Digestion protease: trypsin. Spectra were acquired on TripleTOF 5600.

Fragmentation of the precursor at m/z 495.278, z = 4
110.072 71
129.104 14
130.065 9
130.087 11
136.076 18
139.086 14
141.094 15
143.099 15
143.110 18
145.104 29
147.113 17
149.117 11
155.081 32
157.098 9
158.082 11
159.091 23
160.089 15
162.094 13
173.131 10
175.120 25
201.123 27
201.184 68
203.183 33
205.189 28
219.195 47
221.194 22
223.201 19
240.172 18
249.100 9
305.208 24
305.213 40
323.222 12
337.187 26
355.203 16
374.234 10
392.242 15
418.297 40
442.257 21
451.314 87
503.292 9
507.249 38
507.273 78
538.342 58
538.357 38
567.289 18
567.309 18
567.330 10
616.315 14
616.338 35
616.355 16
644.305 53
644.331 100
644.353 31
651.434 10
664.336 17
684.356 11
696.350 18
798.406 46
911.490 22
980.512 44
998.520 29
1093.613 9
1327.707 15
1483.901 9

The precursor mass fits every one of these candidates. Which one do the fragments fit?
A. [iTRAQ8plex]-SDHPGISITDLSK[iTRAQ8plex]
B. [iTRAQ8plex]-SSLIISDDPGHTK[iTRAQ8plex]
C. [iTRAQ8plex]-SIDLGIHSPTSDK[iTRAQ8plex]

Best fit: A
Ion matches (b and y): 10 for A, 2 for B and 2 for C.

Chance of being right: 99%
Ions assigned:
- 644.331: b3
- 451.314: y1
- 507.273: b2
- 110.072: immonium H
- 798.406: b5
- 980.512: b7-H2O
- 305.213: intact tag
- 538.357: y2
- 616.338: a3
- 998.520: b7
- 911.490: b6
- 664.336: b10^2
- 392.242: b1
- 651.434: y3